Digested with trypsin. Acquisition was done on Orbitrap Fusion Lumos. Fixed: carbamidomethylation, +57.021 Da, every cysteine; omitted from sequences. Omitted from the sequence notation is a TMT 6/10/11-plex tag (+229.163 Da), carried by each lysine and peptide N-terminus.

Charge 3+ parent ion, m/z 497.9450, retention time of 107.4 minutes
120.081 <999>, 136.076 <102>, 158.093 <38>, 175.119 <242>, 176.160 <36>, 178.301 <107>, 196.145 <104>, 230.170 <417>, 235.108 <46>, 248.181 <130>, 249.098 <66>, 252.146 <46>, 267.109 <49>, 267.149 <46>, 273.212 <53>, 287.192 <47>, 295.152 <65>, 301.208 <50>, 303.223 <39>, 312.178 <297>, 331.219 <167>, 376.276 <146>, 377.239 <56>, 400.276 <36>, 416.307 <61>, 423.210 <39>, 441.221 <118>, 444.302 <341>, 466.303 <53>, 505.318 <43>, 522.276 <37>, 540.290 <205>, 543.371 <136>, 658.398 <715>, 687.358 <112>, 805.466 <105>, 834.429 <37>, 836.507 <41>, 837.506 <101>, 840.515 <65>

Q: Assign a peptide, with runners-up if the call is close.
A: TLVDFFVEHR (secure, 99%)

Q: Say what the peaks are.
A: 175.119 y1 | 312.178 y2 | 441.221 y3 | 540.290 y4 | 687.358 y5 | 834.429 y6 | 331.219 b1 | 444.302 b2 | 543.371 b3 | 658.398 b4 | 805.466 b5 | 158.093 y1-NH3 | 295.152 y2-NH3 | 423.210 y3-H2O | 522.276 y4-H2O | 303.223 a1 | 416.307 a2 | 249.098 EH-H2O internal | 267.109 EH internal | 120.081 Imm-F | 230.170 tag ion